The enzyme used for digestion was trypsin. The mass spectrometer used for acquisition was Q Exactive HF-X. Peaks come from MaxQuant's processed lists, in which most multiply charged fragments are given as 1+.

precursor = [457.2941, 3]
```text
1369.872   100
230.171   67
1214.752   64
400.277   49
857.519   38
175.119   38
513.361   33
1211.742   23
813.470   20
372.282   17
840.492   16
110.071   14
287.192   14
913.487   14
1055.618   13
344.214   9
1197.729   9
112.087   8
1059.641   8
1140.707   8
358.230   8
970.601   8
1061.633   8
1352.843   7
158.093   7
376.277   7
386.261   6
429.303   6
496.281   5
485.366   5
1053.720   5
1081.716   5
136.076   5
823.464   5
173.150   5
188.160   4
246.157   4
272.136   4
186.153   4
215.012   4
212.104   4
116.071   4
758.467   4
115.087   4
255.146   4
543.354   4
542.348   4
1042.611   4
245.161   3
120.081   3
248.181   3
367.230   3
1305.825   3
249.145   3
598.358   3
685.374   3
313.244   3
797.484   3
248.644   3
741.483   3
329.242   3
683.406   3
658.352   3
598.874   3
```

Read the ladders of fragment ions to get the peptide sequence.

Taking the precursor at m/z 457.2941 with its charge of 3+, we get a neutral mass of 1368.860 Da.

y series | from C-terminus | start H2O + H+ (19.018):
y1 175.119: +156.101 = R
y? 857.519: +682.400 = residues not identified by this step
y? 970.601: +113.082 = L/I
From: last y ion; to: whole peptide (MH+); difference: 399.27 = possibly A + V, or G + L/I, after taking off the terminal +229.16

b series from the N-terminal end, starting value H+ (1.007):
b1 287.192: +286.185 = G with the terminal +229.16
b2 400.277: +113.085 = L/I
b3 513.361: +113.084 = L/I
b? 1081.716: +568.355 = residues not identified by this step
Delta mass, final b ion to full peptide (MH+ minus water): 270.14 = possibly N + R

b 1081.716 plus y 175.119 differs from the neutral mass plus two protons by 114.04 = N

From these steps alone: [TMT6plex]-GLL(568.355 Da)NR. Mass does not tell L from I, so L stands for either.

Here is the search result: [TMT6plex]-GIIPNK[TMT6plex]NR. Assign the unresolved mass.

PNK[TMT6plex] weighs 568.354, for the gap of 568.355.
Whole peptide: calculated 1368.861 Da, measured 1368.860.

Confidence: 0.98
Peaks accounted for: y1 (175.119), y5 (857.519), y6 (970.601), y7++ (542.348), b1 (287.192), b2 (400.277), b3 (513.361), b6 (1081.716), y1-NH3 (158.093), y2-NH3 (272.136), y5-NH3 (840.492), a2 (372.282), a3 (485.366), a6 (1053.720), precursor (1369.872), int PNK[TMT6plex]N (683.406), R-NH3 immonium (112.087), intact tag (230.171)